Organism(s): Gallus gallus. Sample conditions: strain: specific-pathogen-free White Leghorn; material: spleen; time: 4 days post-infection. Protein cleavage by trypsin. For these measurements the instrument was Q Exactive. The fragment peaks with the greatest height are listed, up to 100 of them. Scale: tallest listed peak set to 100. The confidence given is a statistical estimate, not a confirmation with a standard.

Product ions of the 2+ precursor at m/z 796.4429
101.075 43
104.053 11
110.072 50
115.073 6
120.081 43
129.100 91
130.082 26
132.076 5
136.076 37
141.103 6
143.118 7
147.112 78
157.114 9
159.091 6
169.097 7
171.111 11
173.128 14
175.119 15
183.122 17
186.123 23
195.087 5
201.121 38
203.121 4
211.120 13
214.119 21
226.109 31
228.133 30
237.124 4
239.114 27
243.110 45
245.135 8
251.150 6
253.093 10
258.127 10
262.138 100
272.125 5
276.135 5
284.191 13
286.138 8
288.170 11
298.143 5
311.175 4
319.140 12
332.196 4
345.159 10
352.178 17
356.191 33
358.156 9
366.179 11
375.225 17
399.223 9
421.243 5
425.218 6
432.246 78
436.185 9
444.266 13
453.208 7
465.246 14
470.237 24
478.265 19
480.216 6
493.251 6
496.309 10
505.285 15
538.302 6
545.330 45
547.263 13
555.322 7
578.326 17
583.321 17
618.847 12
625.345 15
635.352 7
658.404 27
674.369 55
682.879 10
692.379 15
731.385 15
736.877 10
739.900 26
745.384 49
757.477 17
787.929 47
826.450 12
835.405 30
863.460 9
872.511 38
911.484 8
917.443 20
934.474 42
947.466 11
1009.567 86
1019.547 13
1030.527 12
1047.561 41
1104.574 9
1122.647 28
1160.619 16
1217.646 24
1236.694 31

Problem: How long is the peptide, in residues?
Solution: 14 residues long.

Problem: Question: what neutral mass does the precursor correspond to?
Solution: 1590.871 Da, i.e. (m/z − 1.00728) × 2.

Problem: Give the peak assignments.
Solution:
110.072: imm H
143.118: internal LG-CO
147.112: y1
171.111: internal LG
228.133: b2
243.110: internal NQ
251.150: internal LH
253.093: internal HD
262.138: y2
286.138: internal GLD
356.191: b3
366.179: internal LHD
375.225: y3
399.223: internal LGLD
432.246: y4
453.208: b4-NH3
465.246: internal LHDV
470.237: b4
480.216: internal NLHD
493.251: internal QNLH
505.285: y9^2+
545.330: y5
555.322: a5
583.321: b5
618.847: y11^2+
658.404: y6
674.369: y12-NH3^2+
682.879: y12^2+
731.385: y13-NH3^2+
739.900: y13^2+
757.477: y7
787.929: p-NH3^2+
835.405: b7
872.511: y8
917.443: b8-NH3
934.474: b8
1009.567: y9
1030.527: b9-NH3
1047.561: b9
1122.647: y10
1160.619: b10
1217.646: b11
1236.694: y11

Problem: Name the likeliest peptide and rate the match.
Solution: LNQNLHDVLLGLDK (99%)